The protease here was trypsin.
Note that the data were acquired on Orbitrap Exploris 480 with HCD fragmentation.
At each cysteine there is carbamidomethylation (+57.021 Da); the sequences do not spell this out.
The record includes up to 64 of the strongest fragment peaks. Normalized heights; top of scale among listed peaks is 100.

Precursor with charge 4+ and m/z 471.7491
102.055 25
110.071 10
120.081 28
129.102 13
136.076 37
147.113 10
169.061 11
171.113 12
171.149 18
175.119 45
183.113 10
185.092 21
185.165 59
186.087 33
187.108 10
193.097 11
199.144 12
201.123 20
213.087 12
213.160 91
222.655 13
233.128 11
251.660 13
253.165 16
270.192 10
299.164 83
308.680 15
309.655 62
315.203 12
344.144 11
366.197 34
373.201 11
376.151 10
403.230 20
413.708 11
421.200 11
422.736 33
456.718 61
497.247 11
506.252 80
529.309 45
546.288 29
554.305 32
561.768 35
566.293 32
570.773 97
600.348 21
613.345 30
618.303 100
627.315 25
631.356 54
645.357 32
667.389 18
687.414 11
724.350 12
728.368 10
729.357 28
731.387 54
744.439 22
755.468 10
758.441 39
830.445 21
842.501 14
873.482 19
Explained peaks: E immonium (102.055); H immonium (110.071); Y immonium (136.076); internal-VA (171.113); y1 (175.119); b2-NH3 (253.165); b2 (270.192); y4++ (299.164); y6++ (421.200); y7++ (456.718); y8-H2O++ (497.247); y8++ (506.252); y9-H2O++ (561.768); y9++ (570.773); b5-H2O (613.345); y10++ (627.315); b5 (631.356); b6 (744.439); b7 (873.482)
Peptide: IRPYTLEVAEDHRER (0.99)
PTMs: none | Formula: C81H130N26O26 | Monoisotopic mass: 1882.9650 Da | Error: +1.2 ppm | Share of listed intensity explained: 38% | Bonds covered: 8 of 14 | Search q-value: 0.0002 | Protein match: Ribonuclease J (rnj, D6BA17) | Protein positions: 124-138 | Protein's organism: Streptomyces albidoflavus | Precursor neutral mass: 1882.967 Da | Residues the ladder does not order: I1-R2, P3-T5, E10-D11, H12-E14